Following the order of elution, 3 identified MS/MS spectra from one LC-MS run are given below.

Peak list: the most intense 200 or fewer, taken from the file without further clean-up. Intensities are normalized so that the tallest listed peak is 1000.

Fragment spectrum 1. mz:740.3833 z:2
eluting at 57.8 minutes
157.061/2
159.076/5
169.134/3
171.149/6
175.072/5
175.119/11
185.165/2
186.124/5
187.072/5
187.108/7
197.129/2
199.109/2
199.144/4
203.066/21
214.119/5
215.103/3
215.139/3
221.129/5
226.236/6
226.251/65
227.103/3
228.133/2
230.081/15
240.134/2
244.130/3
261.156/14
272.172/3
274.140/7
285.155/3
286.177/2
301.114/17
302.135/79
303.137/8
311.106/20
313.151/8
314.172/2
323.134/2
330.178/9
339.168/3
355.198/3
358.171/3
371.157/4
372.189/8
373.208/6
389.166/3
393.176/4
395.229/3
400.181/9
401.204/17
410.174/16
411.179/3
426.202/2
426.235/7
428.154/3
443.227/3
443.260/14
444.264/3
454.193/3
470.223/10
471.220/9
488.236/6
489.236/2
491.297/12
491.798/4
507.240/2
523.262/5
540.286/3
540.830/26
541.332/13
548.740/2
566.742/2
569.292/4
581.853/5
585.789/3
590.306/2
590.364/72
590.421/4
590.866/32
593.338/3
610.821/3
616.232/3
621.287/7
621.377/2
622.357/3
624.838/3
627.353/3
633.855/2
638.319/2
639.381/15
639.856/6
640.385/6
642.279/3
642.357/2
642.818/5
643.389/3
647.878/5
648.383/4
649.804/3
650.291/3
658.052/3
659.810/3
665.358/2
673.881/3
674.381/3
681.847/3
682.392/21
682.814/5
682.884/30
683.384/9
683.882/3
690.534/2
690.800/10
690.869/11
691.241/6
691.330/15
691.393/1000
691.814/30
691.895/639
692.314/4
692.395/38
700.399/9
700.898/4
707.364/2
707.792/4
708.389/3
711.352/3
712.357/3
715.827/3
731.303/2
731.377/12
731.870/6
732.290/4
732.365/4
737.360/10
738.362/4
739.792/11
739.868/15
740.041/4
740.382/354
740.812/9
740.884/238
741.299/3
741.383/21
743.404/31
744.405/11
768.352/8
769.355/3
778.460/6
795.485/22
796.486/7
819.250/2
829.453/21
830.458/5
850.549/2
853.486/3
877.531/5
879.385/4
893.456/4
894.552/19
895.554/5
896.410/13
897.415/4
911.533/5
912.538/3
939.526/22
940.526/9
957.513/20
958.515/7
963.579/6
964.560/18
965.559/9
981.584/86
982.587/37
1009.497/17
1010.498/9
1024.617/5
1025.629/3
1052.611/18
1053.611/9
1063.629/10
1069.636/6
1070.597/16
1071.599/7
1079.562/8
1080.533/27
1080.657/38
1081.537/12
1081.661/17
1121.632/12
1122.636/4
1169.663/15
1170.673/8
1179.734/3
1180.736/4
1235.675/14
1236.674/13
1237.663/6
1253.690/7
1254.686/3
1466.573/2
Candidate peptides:
1. SDVVSVRPVLS(+79.97)NK (0.99)
Bond coverage: 9 of 12
Annotated peaks: internal-PV-CO (169.134) | internal-VV-CO (171.149) | a2 (175.072) | internal-VS (187.108) | internal-PV (197.129) | internal-VV (199.144) | b2 (203.066) | internal-DV (215.103) | y2-NH3 (244.130) | y2 (261.156) | a3 (274.140) | internal-VVS (286.177) | b3 (302.135) | b3+i (303.137) | internal-DVV (314.172) | y3-H3PO4 (330.178) | a4 (373.208) | b4 (401.204) | y3 (428.154) | y4-H3PO4 (443.260) | y4-H3PO4+i (444.264) | b5-H2O (470.223) | b5 (488.236) | b5+i (489.236) | y9-H3PO4²⁺ (491.297) | y9-H3PO4²⁺+i (491.798) | y9²⁺ (540.286) | y10-H3PO4²⁺ (540.830) | y10-H3PO4²⁺+i (541.332) | b6-H2O (569.292) | y11-H3PO4²⁺ (590.364) | y11-H3PO4²⁺+i (590.866) | y6-H3PO4 (639.381) | y6-H3PO4+i (640.385) | y12-H3PO4²⁺ (647.878) | y12-H3PO4²⁺+i (648.383) | precursor-H3PO4²⁺ (691.393) | precursor-H3PO4²⁺+i (691.895) | precursor-H3PO4²⁺+2i (692.395) | precursor-H2O²⁺ (731.377) | precursor-NH3²⁺ (731.870) | precursor-NH3²⁺+i (732.365) | y6 (737.360) | y6+i (738.362) | precursor²⁺ (740.382) | precursor²⁺+i (740.884) | precursor²⁺+2i (741.383) | b7 (743.404) | b7+i (744.405) | y7-H3PO4 (795.485) | y7-H3PO4+i (796.486) | y7 (893.456) | y8-H3PO4 (894.552) | y8-H3PO4+i (895.554) | a9 (911.533) | a9+i (912.538) | b9 (939.526) | b9+i (940.526) | y9-H3PO4 (981.584) | y9-H3PO4+i (982.587) | a10 (1024.617) | a10+i (1025.629) | b10 (1052.611) | b10+i (1053.611) | y9 (1079.562) | y10-H3PO4 (1080.657) | y10-H3PO4+i (1081.661) | b11-H3PO4 (1121.632) | b11-H3PO4+i (1122.636) | b12-H3PO4 (1235.675) | b12-H3PO4+i (1236.674)

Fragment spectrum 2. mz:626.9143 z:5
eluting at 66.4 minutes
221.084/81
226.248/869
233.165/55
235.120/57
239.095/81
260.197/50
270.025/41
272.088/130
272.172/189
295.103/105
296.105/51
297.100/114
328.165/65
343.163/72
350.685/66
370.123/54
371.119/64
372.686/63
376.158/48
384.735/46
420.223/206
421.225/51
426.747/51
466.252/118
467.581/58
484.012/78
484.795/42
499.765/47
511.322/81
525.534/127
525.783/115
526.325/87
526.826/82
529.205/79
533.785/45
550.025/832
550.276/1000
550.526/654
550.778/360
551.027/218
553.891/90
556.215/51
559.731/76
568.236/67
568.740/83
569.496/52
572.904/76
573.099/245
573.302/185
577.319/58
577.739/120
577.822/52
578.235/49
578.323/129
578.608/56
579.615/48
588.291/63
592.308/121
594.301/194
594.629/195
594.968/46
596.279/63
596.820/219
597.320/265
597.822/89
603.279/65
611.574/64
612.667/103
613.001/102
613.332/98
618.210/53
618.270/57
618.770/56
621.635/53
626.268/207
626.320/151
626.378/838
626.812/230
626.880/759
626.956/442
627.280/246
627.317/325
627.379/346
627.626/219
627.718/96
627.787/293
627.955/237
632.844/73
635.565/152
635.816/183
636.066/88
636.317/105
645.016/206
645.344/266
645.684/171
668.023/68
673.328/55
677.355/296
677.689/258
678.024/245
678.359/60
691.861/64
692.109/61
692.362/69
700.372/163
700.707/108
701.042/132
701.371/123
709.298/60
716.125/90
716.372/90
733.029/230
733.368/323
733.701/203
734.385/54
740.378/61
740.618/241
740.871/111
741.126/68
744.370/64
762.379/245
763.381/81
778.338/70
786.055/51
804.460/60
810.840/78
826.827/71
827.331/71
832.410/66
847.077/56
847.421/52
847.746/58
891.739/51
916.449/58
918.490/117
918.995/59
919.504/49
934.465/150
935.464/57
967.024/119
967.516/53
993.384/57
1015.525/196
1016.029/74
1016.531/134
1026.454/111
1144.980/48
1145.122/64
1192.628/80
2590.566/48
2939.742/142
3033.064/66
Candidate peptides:
1. TAPPPQPSSAPS(+79.97)PPPQIHAPPGQLPHPHGR (0.85)
Bond coverage: 9 of 29
Protein's organism: Arabidopsis thaliana
Annotated peaks: y6²⁺ (350.685) | y4 (466.252) | y13³⁺ (467.581) | y9²⁺ (499.765) | b6 (592.308) | y11²⁺ (596.820) | y11²⁺+i (597.320) | y11²⁺+2i (597.822) | y17³⁺ (612.667) | y17³⁺+i (613.001) | y17³⁺+2i (613.332) | y18³⁺ (645.016) | y13-NH3²⁺ (692.362) | y6 (700.372) | y6+i (701.371) | y20³⁺ (733.029) | y20³⁺+i (733.368) | y20³⁺+2i (733.701) | y24³⁺ (847.077) | b10-H2O (916.449) | y17²⁺ (918.490) | y17²⁺+i (918.995) | y17²⁺+2i (919.504) | b10 (934.465) | b10+i (935.464) | y18²⁺ (967.024) | y11 (1192.628)

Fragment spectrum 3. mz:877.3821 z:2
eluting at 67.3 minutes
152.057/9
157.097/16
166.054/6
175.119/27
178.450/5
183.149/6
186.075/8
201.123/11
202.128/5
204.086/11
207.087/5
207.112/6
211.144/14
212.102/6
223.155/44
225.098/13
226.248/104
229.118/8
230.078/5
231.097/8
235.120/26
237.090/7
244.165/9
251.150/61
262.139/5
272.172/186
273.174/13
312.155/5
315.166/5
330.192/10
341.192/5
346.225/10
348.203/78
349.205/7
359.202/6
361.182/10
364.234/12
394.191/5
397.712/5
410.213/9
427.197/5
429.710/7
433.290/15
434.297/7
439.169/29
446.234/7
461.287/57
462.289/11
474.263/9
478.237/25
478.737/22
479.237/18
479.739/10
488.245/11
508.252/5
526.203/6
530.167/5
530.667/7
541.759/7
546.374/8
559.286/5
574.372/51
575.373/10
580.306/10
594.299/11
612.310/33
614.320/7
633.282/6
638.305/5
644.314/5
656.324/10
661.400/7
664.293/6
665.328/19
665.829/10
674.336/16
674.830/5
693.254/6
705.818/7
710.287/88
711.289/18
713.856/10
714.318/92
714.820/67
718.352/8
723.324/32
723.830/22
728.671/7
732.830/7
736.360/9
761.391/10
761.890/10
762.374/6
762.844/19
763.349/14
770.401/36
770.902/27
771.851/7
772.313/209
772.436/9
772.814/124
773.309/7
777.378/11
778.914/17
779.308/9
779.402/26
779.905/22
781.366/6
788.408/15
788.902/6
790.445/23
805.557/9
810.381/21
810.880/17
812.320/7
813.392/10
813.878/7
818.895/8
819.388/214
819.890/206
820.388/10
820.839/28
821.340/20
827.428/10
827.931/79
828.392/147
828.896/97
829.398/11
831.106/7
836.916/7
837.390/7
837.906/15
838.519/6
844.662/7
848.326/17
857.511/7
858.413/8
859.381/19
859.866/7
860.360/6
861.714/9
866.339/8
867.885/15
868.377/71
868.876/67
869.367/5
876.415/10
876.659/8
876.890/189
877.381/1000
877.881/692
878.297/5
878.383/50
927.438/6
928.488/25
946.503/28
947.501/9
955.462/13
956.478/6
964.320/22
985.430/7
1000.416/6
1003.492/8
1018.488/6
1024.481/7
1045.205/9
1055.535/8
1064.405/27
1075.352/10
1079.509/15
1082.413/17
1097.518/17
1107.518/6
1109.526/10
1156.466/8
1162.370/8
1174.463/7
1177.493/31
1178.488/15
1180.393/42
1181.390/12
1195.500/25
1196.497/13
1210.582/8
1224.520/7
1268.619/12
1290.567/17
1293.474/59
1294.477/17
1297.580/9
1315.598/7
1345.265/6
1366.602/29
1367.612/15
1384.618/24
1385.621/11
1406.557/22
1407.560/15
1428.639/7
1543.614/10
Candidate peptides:
1. LPHILSESS(+79.97)PSSS(+79.97)PR (0.90)
Bond coverage: 12 of 14
Annotated peaks: y1 (175.119) | a2 (183.149) | internal-LS (201.123) | b2 (211.144) | internal-HI-CO (223.155) | internal-PH (235.120) | internal-HI (251.150) | y2 (272.172) | y2+i (273.174) | b3-H2O (330.192) | y3-H3PO4 (341.192) | b3 (348.203) | b3+i (349.205) | internal-HIL (364.234) | a4 (433.290) | a4+i (434.297) | y3 (439.169) | b4 (461.287) | b4+i (462.289) | y4 (526.203) | a5 (546.374) | b5 (574.372) | b5+i (575.373) | y6-H3PO4 (612.310) | b6 (661.400) | y6-NH3 (693.254) | y6 (710.287) | y6+i (711.289) | y13-H3PO4²⁺ (723.324) | y13-H3PO4²⁺+i (723.830) | y14-H3PO4²⁺ (771.851) | y13²⁺ (772.313) | b7-H2O (772.436) | y13²⁺+i (772.814) | y13²⁺+2i (773.309) | y7-H3PO4 (779.308) | b7 (790.445) | y14-NH3²⁺ (812.320) | y14²⁺ (820.839) | y14²⁺+i (821.340) | precursor-H3PO4²⁺ (828.392) | precursor-H3PO4²⁺+i (828.896) | precursor-H3PO4²⁺+2i (829.398) | y8-H3PO4 (866.339) | precursor-H2O²⁺ (868.377) | precursor-H2O²⁺+i (868.876) | precursor²⁺ (877.381) | precursor²⁺+i (877.881) | precursor²⁺+2i (878.383) | b9-H3PO4 (946.503) | b9-H3PO4+i (947.501) | y8 (964.320) | y9-H2O (1075.352) | y10-H3PO4 (1082.413) | y10 (1180.393) | y10+i (1181.390) | y11-H3PO4 (1195.500) | y11-H3PO4+i (1196.497) | y11 (1293.474) | y11+i (1294.477) | b12-H2O (1297.580) | b12 (1315.598) | b13-H3PO4 (1384.618) | b13-H3PO4+i (1385.621) | y12 (1406.557) | y12+i (1407.560) | y13 (1543.614)

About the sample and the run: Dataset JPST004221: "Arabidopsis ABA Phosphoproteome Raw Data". Material from Arabidopsis thaliana was analysed. Sample conditions: strain: Col-0; genotype: wild type; material: root; treatment: abscisic acid (ABA); dose: 50 µM; time: 0 min; extract: phosphopeptide enrichment (HAMMOC). Digestion: trypsin. The peptide ions were fragmented by HCD; the mass spectrometer was Q Exactive.